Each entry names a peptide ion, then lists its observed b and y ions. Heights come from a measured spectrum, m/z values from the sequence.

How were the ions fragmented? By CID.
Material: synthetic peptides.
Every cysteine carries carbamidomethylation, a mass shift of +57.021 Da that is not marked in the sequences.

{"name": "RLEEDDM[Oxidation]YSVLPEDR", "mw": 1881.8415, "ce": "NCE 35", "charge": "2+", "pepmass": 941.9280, "m_z": [290.146, 399.235, 516.241, 528.278, 627.769, 629.325, 643.305, 728.394, 742.814, 758.332, 807.335, 815.426, 905.367, 978.489, 1068.430, 1125.525, 1155.462, 1240.551, 1254.531, 1355.578, 1367.615, 1484.621, 1593.710, 1613.664, 1708.737, 1726.748], "ab": [9, 8, 16, 11, 2, 8, 59, 4, 2, 100, 1, 4, 5, 5, 1, 52, 2, 35, 9, 6, 22, 4, 12, 1, 30, 3], "label": ["y_2", "b_3", "y_4", "b_4", "b_10²⁺", "y_5", "b_5", "y_6", "y_12²⁺", "b_6", "y_13²⁺", "y_7", "b_7", "y_8", "b_8", "y_9", "b_9", "y_10", "b_10", "y_11", "b_11", "y_12", "b_13", "y_13", "b_14", "y_14"]}

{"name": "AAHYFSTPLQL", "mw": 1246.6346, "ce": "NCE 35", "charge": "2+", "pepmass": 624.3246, "m_z": [260.160, 339.156, 438.206, 443.204, 470.297, 494.748, 558.777, 571.345, 590.272, 658.377, 677.304, 778.352, 805.445, 988.489, 1116.547], "ab": [6, 14, 5, 5, 40, 9, 100, 6, 6, 3, 5, 40, 2, 22, 2], "label": ["y_2", "b_6²⁺", "b_8²⁺", "b_4", "y_4", "b_9²⁺", "b_10²⁺", "y_5", "b_5", "y_6", "b_6", "b_7", "y_7", "b_9", "b_10"]}

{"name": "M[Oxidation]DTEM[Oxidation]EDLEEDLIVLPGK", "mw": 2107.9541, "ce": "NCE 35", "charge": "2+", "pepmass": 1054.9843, "m_z": [301.187, 414.271, 513.340, 626.424, 640.195, 739.508, 769.238, 808.908, 854.535, 884.265, 923.953, 983.577, 997.349, 1112.620, 1126.391, 1225.704, 1255.434, 1340.731, 1370.461, 1469.773, 1483.545, 1596.629, 1616.809, 1695.698, 1745.851, 1808.782, 1905.834, 1961.926], "ab": [14, 44, 21, 10, 4, 8, 6, 21, 17, 6, 69, 17, 10, 19, 6, 10, 4, 19, 7, 9, 9, 34, 15, 100, 12, 96, 1, 2], "label": ["y_3", "y_4", "y_5", "y_6", "b_5", "y_7", "b_6", "y_14²⁺", "y_8", "b_7", "y_16²⁺", "y_9", "b_8", "y_10", "b_9", "y_11", "b_10", "y_12", "b_11", "y_13", "b_12", "b_13", "y_14", "b_14", "y_15", "b_15", "b_16", "y_17"]}

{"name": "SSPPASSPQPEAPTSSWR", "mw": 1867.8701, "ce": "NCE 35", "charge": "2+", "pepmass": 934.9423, "m_z": [614.278, 733.363, 804.400, 839.389, 891.426, 1030.495, 1065.485, 1136.522, 1255.607, 1342.639, 1429.671, 1597.760], "ab": [21, 64, 29, 50, 7, 93, 14, 36, 100, 29, 14, 7], "label": ["b_7", "y_6", "y_7", "b_9", "y_17²⁺", "y_9", "b_11", "b_12", "y_11", "y_12", "y_13", "y_15"]}

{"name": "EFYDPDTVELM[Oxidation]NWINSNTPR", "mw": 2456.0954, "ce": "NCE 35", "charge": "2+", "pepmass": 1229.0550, "m_z": [373.219, 487.262, 555.209, 574.294, 688.337, 767.288, 801.421, 845.914, 868.336, 903.428, 951.954, 967.404, 987.501, 1009.468, 1091.000, 1096.447, 1101.544, 1164.534, 1209.531, 1248.579, 1356.566, 1361.663, 1470.609, 1490.706, 1589.774, 1656.689, 1690.822, 1769.773, 1805.849, 1883.816, 1902.901, 1970.848], "ab": [5, 5, 4, 19, 55, 3, 36, 2, 7, 2, 100, 30, 20, 15, 14, 14, 37, 3, 13, 30, 10, 35, 6, 76, 14, 8, 11, 11, 2, 4, 9, 2], "label": ["y_3", "y_4", "b_4", "y_5", "y_6", "b_6", "y_7", "y_14²⁺", "b_7", "y_15²⁺", "y_16²⁺", "b_8", "y_8", "y_17²⁺", "y_18²⁺", "b_9", "y_9", "y_19²⁺", "b_10", "y_10", "b_11", "y_11", "b_12", "y_12", "y_13", "b_13", "y_14", "b_14", "y_15", "b_15", "y_16", "b_16"]}

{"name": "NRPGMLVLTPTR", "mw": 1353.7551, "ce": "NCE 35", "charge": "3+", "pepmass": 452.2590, "m_z": [175.119, 187.113, 213.116, 237.637, 271.151, 278.637, 294.179, 335.179, 343.713, 373.219, 384.713, 400.255, 441.255, 474.267, 491.779, 540.305, 542.813, 556.266, 587.351, 669.350, 686.420, 768.419, 881.503], "ab": [1, 3, 1, 3, 2, 1, 12, 23, 7, 31, 84, 4, 100, 52, 41, 1, 1, 13, 35, 37, 5, 20, 2], "label": ["y_1", "y_3²⁺", "b_4²⁺", "y_4²⁺", "b_2", "b_5²⁺", "y_5²⁺", "b_6²⁺", "y_6²⁺", "y_3", "b_7²⁺", "y_7²⁺", "b_8²⁺", "y_4", "b_9²⁺", "b_10²⁺", "y_10²⁺", "b_5", "y_5", "b_6", "y_6", "b_7", "b_8"]}

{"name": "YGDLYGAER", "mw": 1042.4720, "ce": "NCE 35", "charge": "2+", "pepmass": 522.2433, "m_z": [175.119, 221.092, 304.162, 336.119, 375.199, 432.220, 449.203, 595.283, 612.266, 669.288, 708.367, 740.325, 823.394, 869.368, 880.416], "ab": [2, 10, 6, 38, 6, 89, 31, 100, 43, 2, 22, 4, 25, 4, 11], "label": ["y_1", "b_2", "y_2", "b_3", "y_3", "y_4", "b_4", "y_5", "b_5", "b_6", "y_6", "b_7", "y_7", "b_8", "y_8"]}